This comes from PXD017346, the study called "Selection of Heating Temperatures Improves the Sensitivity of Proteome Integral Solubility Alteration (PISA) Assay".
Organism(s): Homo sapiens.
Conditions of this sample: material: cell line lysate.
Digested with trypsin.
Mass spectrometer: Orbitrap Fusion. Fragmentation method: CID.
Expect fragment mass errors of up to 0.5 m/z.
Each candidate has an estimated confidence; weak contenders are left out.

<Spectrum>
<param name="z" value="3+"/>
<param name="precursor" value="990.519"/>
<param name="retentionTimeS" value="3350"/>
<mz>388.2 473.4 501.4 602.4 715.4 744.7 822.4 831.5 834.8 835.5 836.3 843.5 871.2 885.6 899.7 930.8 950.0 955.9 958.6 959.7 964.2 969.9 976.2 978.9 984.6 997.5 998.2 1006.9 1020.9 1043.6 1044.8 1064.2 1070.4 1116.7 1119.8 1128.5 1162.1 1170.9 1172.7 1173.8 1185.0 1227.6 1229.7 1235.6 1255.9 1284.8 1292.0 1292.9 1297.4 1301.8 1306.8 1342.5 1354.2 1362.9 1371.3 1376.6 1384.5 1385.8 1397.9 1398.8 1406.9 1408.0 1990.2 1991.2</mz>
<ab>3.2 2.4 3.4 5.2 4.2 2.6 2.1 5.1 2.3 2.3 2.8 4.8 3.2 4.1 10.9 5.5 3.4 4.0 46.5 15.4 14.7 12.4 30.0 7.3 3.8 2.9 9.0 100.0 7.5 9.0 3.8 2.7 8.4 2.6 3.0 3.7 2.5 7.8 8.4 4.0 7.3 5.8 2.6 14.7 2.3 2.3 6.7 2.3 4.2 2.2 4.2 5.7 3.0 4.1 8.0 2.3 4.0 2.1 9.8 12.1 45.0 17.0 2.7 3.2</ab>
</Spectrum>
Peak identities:
- 831.5: y(8)
- 1043.6: y(10) +LV
- 1172.7: y(11) +E
- 871.2: y(16)^2
- 1006.9: y(19)^2 +TGI
- 1064.2: y(20)^2 +D
- 1292.0: y(24)^2
- 1342.5: y(25)^2 +T
- 388.2: b(2) +[TMT6plex]-GT
- 501.4: b(3) +I
- 602.4: b(4) +T
- 715.4: b(5) +I
- 843.5: b(6) +Q
- 958.6: b(7) +D
- 1116.7: b(9) +TG
- 1229.7: b(10) +I
- 899.7: b(15)^2
- 964.2: b(16)^2 +E
- 1020.9: b(17)^2 +L
- 1070.4: b(18)^2 +V
- 1170.9: b(20)^2 +SN
- 1255.9: b(22)^2 +LG
- 1362.9: b(24)^2 +TI
- 1297.4: b(23)-H2O^2
- 473.4: a(3)
- 984.6: precursor-H2O^3
- 959.7: b(7)+i
- 1044.8: y(10)+i
- 1173.8: y(11)+i
Peptide call: [TMT6plex]-GTITIQDTGIGMTQEELVSNLGTIAR with a sodium ion in place of a proton (+21.982 Da); the site is not settled (fairly high, 90%)
Species: Homo sapiens